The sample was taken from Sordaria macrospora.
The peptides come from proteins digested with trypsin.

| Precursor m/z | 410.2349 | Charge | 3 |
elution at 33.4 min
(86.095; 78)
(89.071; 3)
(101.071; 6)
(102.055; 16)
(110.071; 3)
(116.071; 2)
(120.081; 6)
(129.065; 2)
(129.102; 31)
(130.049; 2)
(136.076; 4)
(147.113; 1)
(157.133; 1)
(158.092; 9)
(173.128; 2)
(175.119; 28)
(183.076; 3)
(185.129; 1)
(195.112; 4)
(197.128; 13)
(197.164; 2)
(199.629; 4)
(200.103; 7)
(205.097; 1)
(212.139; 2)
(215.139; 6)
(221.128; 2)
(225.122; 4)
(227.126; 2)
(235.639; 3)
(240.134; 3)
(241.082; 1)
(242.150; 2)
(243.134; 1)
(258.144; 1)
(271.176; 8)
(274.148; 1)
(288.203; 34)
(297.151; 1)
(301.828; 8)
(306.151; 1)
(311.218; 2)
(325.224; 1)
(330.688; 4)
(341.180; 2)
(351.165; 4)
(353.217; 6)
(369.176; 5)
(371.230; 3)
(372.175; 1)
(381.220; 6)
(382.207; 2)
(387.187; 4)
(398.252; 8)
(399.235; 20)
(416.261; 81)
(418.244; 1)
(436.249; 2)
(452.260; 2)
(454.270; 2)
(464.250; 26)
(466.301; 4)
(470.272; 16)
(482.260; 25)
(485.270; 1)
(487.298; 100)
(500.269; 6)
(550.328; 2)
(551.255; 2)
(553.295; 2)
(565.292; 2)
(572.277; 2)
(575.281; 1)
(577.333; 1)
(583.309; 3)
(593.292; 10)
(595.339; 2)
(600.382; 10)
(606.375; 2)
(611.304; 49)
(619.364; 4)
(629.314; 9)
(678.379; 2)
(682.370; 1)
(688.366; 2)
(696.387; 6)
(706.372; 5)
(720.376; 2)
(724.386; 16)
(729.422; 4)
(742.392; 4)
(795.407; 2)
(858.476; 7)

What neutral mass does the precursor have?
1227.683 Da. Working: subtract the proton mass 1.00728 from the m/z, then multiply by 3.

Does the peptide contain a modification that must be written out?
None.

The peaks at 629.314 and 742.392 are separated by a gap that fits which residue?
The residue mass of leucine or isoleucine (L/I) is 113.084, which matches the gap of 113.078.

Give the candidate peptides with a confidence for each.
ELKEELAQLR
Certainty: secure

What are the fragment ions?
86.095 is imm L/I; 101.071 is imm Q; 102.055 is a(1); 157.133 is internal-LA-CO; 158.092 is y(1)-NH3; 175.119 is y(1); 185.129 is internal-LA; 200.103 is internal-AQ; 215.139 is a(2); 225.122 is b(2)-H2O; 235.639 is y(4)-NH3(2+); 240.134 is internal-KE-H2O; 242.150 is internal-QL; 243.134 is b(2); 258.144 is internal-KE; 271.176 is y(2)-NH3; 288.203 is y(2); 306.151 is b(5)-H2O(2+); 353.217 is b(3)-H2O; 369.176 is internal-KEE-H2O; 371.230 is b(3); 372.175 is internal-EEL; 387.187 is internal-KEE; 398.252 is y(3)-H2O; 399.235 is y(3)-NH3; 416.261 is y(3); 470.272 is y(4)-NH3; 482.260 is b(4)-H2O; 485.270 is y(8)-NH3(2+); 487.298 is y(4); 500.269 is b(4); 550.328 is y(9)(2+); 600.382 is y(5); 611.304 is b(5)-H2O; 629.314 is b(5); 724.386 is b(6)-H2O; 729.422 is y(6); 742.392 is b(6); 858.476 is y(7)

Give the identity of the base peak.
Ion: y(4). m/z: 487.298. Corresponds to the last 4 residues (AQLR), charge 1+.

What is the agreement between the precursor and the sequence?
The expected m/z is 410.2347, making the error +0.5 ppm.